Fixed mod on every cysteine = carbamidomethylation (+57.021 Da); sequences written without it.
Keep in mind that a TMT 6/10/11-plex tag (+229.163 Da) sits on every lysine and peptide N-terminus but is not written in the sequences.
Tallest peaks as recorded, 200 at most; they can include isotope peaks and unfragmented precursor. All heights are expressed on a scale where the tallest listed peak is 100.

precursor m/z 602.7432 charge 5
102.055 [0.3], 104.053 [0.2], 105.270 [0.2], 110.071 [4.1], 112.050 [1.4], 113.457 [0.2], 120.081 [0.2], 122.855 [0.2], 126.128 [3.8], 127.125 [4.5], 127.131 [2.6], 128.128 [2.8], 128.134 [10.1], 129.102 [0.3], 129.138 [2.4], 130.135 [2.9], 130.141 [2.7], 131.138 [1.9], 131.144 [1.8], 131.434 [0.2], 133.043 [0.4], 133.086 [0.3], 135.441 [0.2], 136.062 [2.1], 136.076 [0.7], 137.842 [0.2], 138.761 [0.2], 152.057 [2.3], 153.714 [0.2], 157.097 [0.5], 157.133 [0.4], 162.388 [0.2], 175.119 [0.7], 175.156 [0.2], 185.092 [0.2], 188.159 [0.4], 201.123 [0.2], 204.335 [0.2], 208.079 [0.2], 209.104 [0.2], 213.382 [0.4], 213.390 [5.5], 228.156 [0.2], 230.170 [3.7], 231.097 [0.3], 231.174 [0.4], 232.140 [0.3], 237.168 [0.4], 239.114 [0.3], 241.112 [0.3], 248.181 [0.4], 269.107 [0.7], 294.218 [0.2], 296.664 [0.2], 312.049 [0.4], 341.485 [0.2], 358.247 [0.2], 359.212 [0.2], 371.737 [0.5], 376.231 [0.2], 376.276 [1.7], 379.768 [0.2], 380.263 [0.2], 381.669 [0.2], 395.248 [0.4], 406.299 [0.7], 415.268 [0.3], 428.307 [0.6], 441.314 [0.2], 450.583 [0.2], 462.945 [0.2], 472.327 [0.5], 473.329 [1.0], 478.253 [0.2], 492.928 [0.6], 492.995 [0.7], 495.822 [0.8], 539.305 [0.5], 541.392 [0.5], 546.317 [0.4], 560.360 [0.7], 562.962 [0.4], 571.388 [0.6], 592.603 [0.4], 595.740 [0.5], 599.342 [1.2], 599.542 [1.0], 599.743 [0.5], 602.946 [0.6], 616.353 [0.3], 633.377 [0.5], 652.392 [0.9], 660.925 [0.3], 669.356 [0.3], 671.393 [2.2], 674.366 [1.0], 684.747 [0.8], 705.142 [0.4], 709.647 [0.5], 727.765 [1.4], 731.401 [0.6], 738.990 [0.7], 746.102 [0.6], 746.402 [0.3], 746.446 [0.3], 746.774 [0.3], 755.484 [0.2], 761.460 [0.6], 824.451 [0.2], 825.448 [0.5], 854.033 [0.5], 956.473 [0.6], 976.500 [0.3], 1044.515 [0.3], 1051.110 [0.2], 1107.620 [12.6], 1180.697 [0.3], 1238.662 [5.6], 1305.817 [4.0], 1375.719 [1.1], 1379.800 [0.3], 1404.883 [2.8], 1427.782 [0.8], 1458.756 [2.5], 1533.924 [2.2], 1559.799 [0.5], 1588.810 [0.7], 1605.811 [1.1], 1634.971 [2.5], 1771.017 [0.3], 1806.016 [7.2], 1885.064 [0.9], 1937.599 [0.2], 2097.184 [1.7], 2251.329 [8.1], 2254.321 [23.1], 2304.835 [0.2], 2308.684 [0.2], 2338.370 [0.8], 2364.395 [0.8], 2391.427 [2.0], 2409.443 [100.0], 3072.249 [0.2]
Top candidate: NKQYDMHTEVTTLKQEK, 90%
Modifications: only the fixed ones
Theoretical neutral mass: 3008.6776 Da
Mass error: +0.7 ppm
Share of listed intensity explained: 31%
Organism: Homo sapiens
Precursor neutral mass: 3008.680 Da
Order not fixed by the main ion series: N1-Q3, Y4-D5, T11-L13, Q15-E16
Peak annotations: 102.06: E immonium, 104.05: M immonium, 110.07: H immonium, 126.13: tag reporter, 127.13: tag reporter, 127.13: tag reporter, 128.13: tag reporter, 128.13: tag reporter, 129.14: tag reporter, 130.14: tag reporter, 130.14: tag reporter, 131.14: tag reporter, 131.14: tag reporter, 136.08: Y immonium, 230.17: intact tag, 231.17: intact tag+i, 376.28: y1, 415.27: b3^2, 492.93: b8^3, 495.82: y4^2, 599.34: precursor-NH3^5, 599.54: precursor-NH3^5+i, 599.74: precursor-NH3^5+2i, 616.35: y3-NH3, 633.38: y3, 1107.62: b5, 1238.66: b6, 1305.82: y7, 1375.72: b7, 1404.88: y8, 1458.76: b8-H2O, 1533.92: y9, 1605.81: b9, 1634.97: y10, 1885.06: y12-H2O

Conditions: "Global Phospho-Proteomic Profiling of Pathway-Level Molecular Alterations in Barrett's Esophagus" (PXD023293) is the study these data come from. The sample was sourced from Homo sapiens. Sample conditions: material: esophageal biopsy; multiplexed: Barrett's esophagus, paired adjacent normal and non-Barrett's control biopsies. Digest: trypsin. Acquired on Q Exactive HF-X. Fragment m/z values are singly charged equivalents where a charge could be assigned, and as recorded otherwise.